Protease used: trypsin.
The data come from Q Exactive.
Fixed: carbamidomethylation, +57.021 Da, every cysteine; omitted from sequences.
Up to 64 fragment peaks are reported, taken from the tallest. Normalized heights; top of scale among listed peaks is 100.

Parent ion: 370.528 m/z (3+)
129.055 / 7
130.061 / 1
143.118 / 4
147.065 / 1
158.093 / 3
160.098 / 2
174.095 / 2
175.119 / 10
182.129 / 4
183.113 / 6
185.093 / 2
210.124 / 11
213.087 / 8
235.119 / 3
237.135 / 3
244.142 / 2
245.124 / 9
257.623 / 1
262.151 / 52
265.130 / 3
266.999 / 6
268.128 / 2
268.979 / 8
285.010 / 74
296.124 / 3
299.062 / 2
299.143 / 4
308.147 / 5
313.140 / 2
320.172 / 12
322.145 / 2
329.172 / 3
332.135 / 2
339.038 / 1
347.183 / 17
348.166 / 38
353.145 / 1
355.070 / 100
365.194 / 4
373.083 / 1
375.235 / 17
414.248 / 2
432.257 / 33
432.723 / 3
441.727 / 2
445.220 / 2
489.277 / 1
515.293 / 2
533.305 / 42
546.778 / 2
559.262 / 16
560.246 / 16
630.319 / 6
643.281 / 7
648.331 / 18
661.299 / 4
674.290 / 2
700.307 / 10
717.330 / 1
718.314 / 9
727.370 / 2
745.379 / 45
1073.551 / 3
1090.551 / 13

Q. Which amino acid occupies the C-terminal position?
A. Residue: arginine (R).

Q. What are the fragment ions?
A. 158.093 (y1-NH3); 174.095 (b3-H2O++); 175.119 (y1); 185.093 (internal PD-CO); 210.124 (b2-H2O); 213.087 (internal PD); 235.119 (internal HP); 237.135 (internal VH); 244.142 (y2-H2O); 245.124 (y2-NH3); 262.151 (y2); 347.183 (b3-H2O); 348.166 (b3-NH3); 365.194 (b3); 375.235 (y3); 414.248 (y4-H2O); 432.257 (y4); 432.723 (y8-H2O++); 441.727 (y8++); 445.220 (b4-NH3); 515.293 (y5-H2O); 533.305 (y5); 559.262 (b5-H2O); 560.246 (b5-NH3); 630.319 (y6-H2O); 648.331 (y6); 661.299 (b6-NH3); 717.330 (b7-H2O); 718.314 (b7-NH3); 727.370 (y7-H2O); 745.379 (y7)

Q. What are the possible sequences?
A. QVHPDTGISR (99%)

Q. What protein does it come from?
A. Histone H2B (PF3D7_1105100, Q8IIV1), residues 40 to 49.

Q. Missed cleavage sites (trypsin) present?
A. Missed sites: 0.

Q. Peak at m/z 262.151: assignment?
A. The peak at m/z 262.151 is y2: the last 2 residues (SR), charge 1+.

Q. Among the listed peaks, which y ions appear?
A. y1, y2, y3, y4, y5, y6, y7 and y8.